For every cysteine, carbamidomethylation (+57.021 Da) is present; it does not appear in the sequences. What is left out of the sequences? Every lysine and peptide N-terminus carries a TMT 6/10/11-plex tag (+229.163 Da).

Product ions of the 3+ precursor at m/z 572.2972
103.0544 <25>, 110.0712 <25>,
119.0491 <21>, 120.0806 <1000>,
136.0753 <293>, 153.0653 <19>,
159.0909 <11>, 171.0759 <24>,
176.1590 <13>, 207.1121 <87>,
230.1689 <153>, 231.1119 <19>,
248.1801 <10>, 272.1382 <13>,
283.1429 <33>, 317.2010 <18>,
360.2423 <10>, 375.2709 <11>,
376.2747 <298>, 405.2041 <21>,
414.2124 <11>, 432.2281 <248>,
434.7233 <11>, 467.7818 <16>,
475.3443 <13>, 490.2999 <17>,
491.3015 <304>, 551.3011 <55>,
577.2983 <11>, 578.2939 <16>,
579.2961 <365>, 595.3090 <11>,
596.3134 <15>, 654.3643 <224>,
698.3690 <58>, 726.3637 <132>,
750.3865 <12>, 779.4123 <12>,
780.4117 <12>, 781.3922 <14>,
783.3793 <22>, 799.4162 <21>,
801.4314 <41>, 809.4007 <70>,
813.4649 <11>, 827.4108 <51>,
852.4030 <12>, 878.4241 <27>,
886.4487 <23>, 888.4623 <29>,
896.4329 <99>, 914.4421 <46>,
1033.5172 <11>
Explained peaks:
immonium F: 120.08
b3+: 579.30
y2+: 491.30
y1+: 376.27
immonium Y: 136.08
b2+: 432.23
y3+: 654.36
whole tag: 230.17
b4+: 726.36
b6-H2O+: 896.43
b5-H2O+: 809.40
a4+: 698.37
a3+: 551.30
b5+: 827.41
b6+: 914.44
y4+: 801.43
y5+: 888.46
a6+: 886.45
a5+: 799.42
b1+: 317.20
Best hit: SDFFTSFYDK
Reliability: 0.99
Mods: only the fixed ones
Molecular formula: C76[13C]8H117N13[15N]2O23
Calculated mass: 1713.8656 Da
Cleavages seen: 9 of 9
Source protein: Poly(A) polymerase alpha (PAPOLA, P51003)
Position in protein: 127-136
Taxon: Homo sapiens
Residues the ladder does not order: none

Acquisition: The sample originates from Homo sapiens. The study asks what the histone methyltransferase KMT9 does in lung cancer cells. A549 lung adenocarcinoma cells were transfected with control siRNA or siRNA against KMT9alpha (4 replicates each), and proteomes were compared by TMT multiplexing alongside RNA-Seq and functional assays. Recorded for this sample: strain: A549; material: cells; time: 3 days after transfection; medium: DMEM with 10% fetal calf serum; mixed conditions: siControl and siKMT9alpha knock-down, 4 replicates each. Digestion: trypsin. MS2 spectra: HCD, acquired on Q Exactive.